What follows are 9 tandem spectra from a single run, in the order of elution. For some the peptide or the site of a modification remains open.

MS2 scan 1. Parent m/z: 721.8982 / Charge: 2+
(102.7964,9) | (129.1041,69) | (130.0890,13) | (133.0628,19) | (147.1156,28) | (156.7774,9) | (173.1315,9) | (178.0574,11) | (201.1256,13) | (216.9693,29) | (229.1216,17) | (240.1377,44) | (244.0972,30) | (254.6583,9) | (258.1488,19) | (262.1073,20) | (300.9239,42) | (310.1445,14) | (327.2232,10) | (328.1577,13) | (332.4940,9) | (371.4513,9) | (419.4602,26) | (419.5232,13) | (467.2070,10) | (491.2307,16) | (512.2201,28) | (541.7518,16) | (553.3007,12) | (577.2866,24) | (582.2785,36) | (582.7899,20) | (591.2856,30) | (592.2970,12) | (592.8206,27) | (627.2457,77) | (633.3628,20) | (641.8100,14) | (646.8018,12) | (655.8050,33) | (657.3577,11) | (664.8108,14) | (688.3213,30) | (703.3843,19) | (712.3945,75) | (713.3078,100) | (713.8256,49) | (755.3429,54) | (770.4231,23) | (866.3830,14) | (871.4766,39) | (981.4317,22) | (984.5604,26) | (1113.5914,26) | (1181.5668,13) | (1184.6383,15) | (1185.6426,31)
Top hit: EKAELTHSANTLK selected as M+1 (0.99)
PTMs: none
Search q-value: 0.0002
Order not shown by the fragments: E1-K2, S8-L12
Annotated peaks:
129.1041	y1-H2O
130.0890	y1-NH3
147.1156	y1
240.1377	b2-H2O
258.1488	b2
553.3007	b5-H2O
582.7899	b11-H2O²⁺
592.8206	y11²⁺
633.3628	y6
712.3945	p-H2O²⁺
770.4231	y7
871.4766	y8
984.5604	y9
1113.5914	y10
1184.6383	y11
1185.6426	y11+i

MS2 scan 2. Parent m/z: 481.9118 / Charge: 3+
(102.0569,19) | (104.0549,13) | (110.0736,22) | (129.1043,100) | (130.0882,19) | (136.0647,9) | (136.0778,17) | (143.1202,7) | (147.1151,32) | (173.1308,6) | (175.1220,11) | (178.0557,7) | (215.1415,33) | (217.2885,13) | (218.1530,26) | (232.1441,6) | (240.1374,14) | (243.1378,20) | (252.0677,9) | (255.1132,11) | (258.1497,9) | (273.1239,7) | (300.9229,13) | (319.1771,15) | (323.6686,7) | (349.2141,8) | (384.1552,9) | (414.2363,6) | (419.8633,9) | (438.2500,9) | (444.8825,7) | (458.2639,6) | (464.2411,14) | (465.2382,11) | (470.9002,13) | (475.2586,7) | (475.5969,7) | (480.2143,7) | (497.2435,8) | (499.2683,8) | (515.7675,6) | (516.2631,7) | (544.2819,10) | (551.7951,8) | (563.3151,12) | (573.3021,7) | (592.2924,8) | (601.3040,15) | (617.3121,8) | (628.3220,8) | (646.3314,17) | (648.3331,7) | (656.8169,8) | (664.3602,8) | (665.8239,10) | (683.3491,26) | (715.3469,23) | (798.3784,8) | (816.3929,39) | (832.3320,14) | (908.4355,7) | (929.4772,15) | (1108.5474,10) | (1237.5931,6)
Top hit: IENGTITSETGH[+57.0215]K (0.70)
Annotated peaks:
102.0569	immonium E
110.0736	immonium H
129.1043	y1-H2O
130.0882	y1-NH3
147.1151	y1
215.1415	a2
243.1378	b2
255.1132	internal NGT-H2O
273.1239	internal NGT
465.2382	y8²⁺
497.2435	b5-H2O
499.2683	y4
515.7675	y9²⁺
544.2819	y10²⁺
592.2924	y11-H2O²⁺
601.3040	y11²⁺
628.3220	y5
656.8169	y12-H2O²⁺
665.8239	y12²⁺
715.3469	y6
798.3784	y7-H2O
816.3929	y7
929.4772	y8

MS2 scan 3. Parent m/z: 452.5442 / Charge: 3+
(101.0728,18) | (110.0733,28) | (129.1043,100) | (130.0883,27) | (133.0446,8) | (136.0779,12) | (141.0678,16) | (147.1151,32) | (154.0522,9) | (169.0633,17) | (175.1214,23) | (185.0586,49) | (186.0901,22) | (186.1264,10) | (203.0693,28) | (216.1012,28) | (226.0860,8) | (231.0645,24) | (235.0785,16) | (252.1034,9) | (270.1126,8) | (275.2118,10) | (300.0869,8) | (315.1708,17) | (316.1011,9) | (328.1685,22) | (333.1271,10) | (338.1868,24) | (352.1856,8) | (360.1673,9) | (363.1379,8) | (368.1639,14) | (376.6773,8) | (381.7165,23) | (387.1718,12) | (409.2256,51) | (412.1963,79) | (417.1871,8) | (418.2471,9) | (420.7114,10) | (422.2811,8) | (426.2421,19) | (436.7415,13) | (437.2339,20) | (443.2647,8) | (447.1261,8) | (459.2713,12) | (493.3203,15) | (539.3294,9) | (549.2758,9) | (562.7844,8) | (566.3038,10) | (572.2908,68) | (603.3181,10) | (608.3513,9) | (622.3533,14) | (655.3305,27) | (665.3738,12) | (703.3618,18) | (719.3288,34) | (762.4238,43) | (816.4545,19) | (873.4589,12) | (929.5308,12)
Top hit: DDSM[+15.9949]QPGDAFKK selected as M+1 (0.99)
PTMs: oxidation on M4
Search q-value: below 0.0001
Order not shown by the fragments: S3-Q5
Annotated peaks:
101.0728	immonium Q
129.1043	y1-H2O
130.0883	y1-NH3
147.1151	y1
203.0693	a2
231.0645	b2
270.1126	internal PGD
275.2118	y2
300.0869	b3-H2O
363.1379	internal SM[+15.9949]Q
381.7165	y7²⁺
422.2811	y3
436.7415	y8-H2O²⁺
437.2339	y8-NH3²⁺
447.1261	b4-H2O
493.3203	y4
562.7844	y10²⁺
608.3513	y5
665.3738	y6
762.4238	y7
873.4589	y8-NH3

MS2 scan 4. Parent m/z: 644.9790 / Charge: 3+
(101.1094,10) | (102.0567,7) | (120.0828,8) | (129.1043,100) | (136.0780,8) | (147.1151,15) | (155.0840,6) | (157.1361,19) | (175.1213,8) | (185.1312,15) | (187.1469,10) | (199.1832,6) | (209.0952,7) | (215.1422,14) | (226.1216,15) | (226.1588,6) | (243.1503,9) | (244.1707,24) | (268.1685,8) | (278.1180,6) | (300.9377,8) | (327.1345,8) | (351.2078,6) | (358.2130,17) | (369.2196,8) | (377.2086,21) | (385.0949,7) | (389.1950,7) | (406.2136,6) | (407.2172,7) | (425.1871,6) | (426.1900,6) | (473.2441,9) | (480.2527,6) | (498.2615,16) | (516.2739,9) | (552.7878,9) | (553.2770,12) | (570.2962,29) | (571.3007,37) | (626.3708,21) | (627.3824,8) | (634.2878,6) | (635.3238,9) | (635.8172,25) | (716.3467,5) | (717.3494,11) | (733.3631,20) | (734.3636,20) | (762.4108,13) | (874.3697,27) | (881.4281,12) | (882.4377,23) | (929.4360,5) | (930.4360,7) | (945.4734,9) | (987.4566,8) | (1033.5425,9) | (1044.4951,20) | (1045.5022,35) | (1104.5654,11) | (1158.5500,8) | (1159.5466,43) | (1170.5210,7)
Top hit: LTEKEQSEIGNDDYYK selected as M+1 (0.90)
PTMs: none
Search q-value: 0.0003
Order not shown by the fragments: L1-T2, E3-E8, G10-D13
Annotated peaks:
101.1094	immonium K
102.0567	immonium E
129.1043	y1-H2O
136.0780	immonium Y
147.1151	y1
187.1469	a2
215.1422	b2
473.2441	y3
874.3697	y7
945.4734	b8
987.4566	y8

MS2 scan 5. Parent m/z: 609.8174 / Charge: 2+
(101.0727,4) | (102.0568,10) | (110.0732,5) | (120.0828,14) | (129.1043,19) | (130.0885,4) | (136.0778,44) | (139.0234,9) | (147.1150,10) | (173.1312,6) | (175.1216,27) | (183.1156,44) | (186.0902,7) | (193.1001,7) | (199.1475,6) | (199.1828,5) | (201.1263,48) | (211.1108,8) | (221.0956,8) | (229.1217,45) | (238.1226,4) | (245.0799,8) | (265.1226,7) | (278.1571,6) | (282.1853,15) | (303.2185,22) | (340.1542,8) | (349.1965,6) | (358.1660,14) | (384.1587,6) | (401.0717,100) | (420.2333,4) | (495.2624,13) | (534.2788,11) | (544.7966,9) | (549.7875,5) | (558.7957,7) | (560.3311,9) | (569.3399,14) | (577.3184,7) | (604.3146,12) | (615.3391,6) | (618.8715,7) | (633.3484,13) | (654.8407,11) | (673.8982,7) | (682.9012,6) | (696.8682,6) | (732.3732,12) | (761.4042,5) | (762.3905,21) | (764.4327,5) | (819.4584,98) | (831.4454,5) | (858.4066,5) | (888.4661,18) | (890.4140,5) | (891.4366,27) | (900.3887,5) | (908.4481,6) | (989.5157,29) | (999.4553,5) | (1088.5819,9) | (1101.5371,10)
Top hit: VT[+27.9949]VEEVNAAMK (0.50); else [+27.9949]-VTVEEVNAAMK (0.35)
Annotated peaks, taking the likeliest candidate:
102.0568	immonium E
129.1043	y1-H2O
130.0885	y1-NH3
147.1150	y1
201.1263	a2
211.1108	b2-H2O
229.1217	b2
278.1571	y2
340.1542	internal T[+27.9949]VE-H2O
349.1965	y3
358.1660	internal T[+27.9949]VE
420.2333	y4
534.2788	y5
633.3484	y6
762.3905	y7
891.4366	y8
1101.5371	y10-H2O

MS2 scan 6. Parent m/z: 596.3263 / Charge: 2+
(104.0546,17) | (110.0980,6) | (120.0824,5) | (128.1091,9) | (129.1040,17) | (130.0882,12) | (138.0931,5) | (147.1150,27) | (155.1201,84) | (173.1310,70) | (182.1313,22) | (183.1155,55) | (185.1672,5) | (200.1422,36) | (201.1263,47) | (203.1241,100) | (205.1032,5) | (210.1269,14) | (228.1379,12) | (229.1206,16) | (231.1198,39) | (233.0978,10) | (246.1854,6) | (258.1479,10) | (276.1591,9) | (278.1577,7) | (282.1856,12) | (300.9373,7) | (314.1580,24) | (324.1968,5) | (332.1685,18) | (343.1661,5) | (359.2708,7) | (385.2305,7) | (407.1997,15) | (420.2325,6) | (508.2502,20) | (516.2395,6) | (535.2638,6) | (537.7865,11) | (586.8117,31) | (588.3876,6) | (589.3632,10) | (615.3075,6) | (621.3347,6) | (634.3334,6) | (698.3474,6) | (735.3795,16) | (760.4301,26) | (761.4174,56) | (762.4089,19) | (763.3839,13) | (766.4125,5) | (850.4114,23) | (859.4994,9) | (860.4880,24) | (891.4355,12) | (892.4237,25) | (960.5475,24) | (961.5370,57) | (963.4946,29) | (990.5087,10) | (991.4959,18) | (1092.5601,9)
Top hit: VMTVGDTQ[+0.9840]LVK (0.95)
PTMs: deamidation on Q8
Mass error: +13.7 ppm
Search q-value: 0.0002
Order not shown by the fragments: V1-M2, G5-D6, T7-Q8
Annotated peaks:
104.0546	immonium M
129.1040	y1-H2O
130.0882	y1-NH3
147.1150	y1
203.1241	a2
231.1198	b2
246.1854	y2
258.1479	internal TVG
314.1580	b3-H2O
332.1685	b3
359.2708	y3
537.7865	y10-H2O²⁺
589.3632	y5
761.4174	y7
860.4880	y8
961.5370	y9

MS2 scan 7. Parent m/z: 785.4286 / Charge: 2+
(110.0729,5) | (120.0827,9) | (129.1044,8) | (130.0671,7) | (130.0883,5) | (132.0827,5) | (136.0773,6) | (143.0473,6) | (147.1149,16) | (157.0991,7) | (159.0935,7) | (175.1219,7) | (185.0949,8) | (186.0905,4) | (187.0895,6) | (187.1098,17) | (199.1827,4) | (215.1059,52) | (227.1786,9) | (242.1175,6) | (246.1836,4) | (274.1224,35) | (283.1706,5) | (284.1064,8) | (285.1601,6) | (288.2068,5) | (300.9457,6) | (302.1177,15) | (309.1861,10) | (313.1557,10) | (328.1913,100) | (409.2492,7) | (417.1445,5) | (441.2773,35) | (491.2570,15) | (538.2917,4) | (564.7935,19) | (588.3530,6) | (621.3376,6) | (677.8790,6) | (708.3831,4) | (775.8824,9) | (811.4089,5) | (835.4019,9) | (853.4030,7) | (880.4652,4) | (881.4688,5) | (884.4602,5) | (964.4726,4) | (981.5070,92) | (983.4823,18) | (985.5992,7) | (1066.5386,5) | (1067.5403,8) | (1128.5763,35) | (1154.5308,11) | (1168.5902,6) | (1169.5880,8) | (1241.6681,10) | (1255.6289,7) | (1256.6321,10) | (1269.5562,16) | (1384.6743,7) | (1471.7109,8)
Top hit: DVLLFPTMRPHDK selected as M+1 (0.90)
PTMs: none
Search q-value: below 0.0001
Order not shown by the fragments: D1-V2, T7-D12
Annotated peaks:
110.0729	immonium H
120.0827	immonium F
129.1044	y1-H2O
130.0883	y1-NH3
147.1149	y1
187.1098	a2
199.1827	internal LL-CO
215.1059	b2
227.1786	internal LL
328.1913	b3
441.2773	b4
491.2570	y8²⁺
564.7935	y9²⁺
588.3530	b5
621.3376	y10²⁺
677.8790	y11²⁺
884.4602	y7
964.4726	y8-NH3
981.5070	y8
1128.5763	y9
1241.6681	y10

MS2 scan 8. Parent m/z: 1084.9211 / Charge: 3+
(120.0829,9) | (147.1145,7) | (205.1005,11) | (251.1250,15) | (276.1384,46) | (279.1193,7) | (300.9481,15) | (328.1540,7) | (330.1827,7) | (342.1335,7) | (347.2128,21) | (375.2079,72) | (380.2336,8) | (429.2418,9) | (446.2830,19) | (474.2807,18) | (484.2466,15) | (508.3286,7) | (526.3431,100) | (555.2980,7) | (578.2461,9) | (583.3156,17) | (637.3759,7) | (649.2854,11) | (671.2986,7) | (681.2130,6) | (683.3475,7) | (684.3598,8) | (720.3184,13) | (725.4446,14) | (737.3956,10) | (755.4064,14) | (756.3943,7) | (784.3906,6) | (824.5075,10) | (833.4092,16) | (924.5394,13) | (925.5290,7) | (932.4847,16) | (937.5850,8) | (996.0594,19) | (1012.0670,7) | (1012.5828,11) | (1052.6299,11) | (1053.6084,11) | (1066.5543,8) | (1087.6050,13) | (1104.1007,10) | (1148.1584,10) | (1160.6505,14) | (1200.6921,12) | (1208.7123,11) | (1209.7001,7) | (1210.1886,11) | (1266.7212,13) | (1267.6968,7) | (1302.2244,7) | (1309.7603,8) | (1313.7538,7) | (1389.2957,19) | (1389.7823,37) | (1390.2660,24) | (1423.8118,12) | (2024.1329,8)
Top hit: MFGGGQAALVLTDPEDLLNTGVDIVAQPPGKK selected as M+1 (0.99)
PTMs: none
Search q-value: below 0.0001
Order not shown by the fragments: M1-F2, G3-Q6, T12-D13, P14-L18, G21-V22, A26-Q27, P28-K31
Annotated peaks:
120.0829	immonium F
147.1145	y1
251.1250	a2
279.1193	b2
342.1335	internal DPE
380.2336	internal PPGK
429.2418	internal VLTD
526.3431	y5
578.2461	b6
637.3759	y6-NH3
649.2854	b7
720.3184	b8
725.4446	y7
824.5075	y8
833.4092	b9
932.4847	b10
937.5850	y9
996.0594	y19²⁺
1052.6299	y10
1104.1007	y21²⁺
1160.6505	y22²⁺
1208.7123	y12
1210.1886	y23²⁺
1266.7212	y24²⁺
1302.2244	y25²⁺
1309.7603	y13
1423.8118	y14

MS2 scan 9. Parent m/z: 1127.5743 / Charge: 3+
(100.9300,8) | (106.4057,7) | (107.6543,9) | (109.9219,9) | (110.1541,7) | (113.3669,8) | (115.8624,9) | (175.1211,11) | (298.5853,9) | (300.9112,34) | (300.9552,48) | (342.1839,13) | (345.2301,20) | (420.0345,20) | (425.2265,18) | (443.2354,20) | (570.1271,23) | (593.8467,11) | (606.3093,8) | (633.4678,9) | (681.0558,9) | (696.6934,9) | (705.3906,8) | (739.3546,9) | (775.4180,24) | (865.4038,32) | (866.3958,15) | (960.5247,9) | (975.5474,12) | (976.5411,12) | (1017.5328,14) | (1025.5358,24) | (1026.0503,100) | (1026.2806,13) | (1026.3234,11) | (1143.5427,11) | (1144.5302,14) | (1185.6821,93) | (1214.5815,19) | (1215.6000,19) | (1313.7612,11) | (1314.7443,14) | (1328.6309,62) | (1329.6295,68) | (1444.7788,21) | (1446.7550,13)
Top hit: NALTMHATTMAANPPFTYMQPLSLALMDAVR selected as M+3 (0.85)
PTMs: none
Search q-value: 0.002
Order not shown by the fragments: N1-A7, T8-A11, P14-Y18, P21-L22, S23-L24, A25-D28, A29-V30
Annotated peaks:
175.1211	y1
342.1839	internal PPF
345.2301	y3
443.2354	y4-NH3
739.3546	b7
775.4180	y7
975.5474	y9
1025.5358	y18²⁺
1143.5427	b11
1185.6821	y11
1214.5815	b12
1313.7612	y12
1328.6309	b13
1329.6295	b13+i
1444.7788	y13

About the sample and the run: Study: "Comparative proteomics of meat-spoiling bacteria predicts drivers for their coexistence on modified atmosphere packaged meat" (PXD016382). Sample conditions: material: bacterial cells; medium: meat simulation medium; time: exponential growth phase. Digestion: trypsin. Spectra were acquired by HCD fragmentation; the instrument was Q Exactive HF-X.